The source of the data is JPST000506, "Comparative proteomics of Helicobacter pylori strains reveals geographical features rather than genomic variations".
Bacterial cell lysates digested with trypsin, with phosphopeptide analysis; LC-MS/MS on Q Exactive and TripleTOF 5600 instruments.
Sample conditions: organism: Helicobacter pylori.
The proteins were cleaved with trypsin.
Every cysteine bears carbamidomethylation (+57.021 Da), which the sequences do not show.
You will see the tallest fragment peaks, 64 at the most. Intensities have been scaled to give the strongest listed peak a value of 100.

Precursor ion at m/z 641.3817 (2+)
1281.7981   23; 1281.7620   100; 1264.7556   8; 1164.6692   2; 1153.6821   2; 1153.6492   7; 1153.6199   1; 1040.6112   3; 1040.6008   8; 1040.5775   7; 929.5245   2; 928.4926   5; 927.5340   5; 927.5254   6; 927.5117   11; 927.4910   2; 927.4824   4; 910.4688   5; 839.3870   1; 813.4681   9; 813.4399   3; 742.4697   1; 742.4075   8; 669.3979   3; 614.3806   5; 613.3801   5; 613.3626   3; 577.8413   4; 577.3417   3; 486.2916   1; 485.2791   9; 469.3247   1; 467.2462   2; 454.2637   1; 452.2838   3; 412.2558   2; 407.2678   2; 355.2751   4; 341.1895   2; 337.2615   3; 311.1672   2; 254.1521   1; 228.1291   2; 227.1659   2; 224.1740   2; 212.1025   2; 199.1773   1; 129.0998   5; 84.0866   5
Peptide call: KLINAEKPNVR, 99%
Precursor error: -5.9 ppm
Explained intensity: 58%
Bonds covered: 7 of 10
Protein match: ATP-dependent zinc metalloprotease FtsH (ftsH, P71408)
Species: Helicobacter pylori
Precursor neutral mass: 1280.749 Da
Fragment matches:
1281.7981   23 ?; 1281.7620   100 p; 1264.7556   8 ?; 1164.6692   2 ?; 1153.6821   2 y10; 1153.6492   7 ?; 1153.6199   1 ?; 1040.6112   3 ?; 1040.6008   8 ?; 1040.5775   7 y9; 929.5245   2 ?; 928.4926   5 ?; 927.5340   5 ?; 927.5254   6 ?; 927.5117   11 ?; 927.4910   2 y8; 927.4824   4 ?; 910.4688   5 y8-NH3; 839.3870   1 ?; 813.4681   9 y7; 813.4399   3 ?; 742.4697   1 ?; 742.4075   8 y6; 669.3979   3 b6; 614.3806   5 ?; 613.3801   5 y5; 613.3626   3 ?; 577.8413   4 y10++ isotope; 577.3417   3 y10++; 486.2916   1 ?; 485.2791   9 y4; 469.3247   1 ?; 467.2462   2 ?; 454.2637   1 ?; 452.2838   3 b4-NH3; 412.2558   2 int. LINA; 407.2678   2 ?; 355.2751   4 b3; 341.1895   2 ?; 337.2615   3 b3-H2O; 311.1672   2 ?; 254.1521   1 ?; 228.1291   2 ?; 227.1659   2 ?; 224.1740   2 b2-H2O; 212.1025   2 ?; 199.1773   1 ?; 129.0998   5 ?; 84.0866   5 ?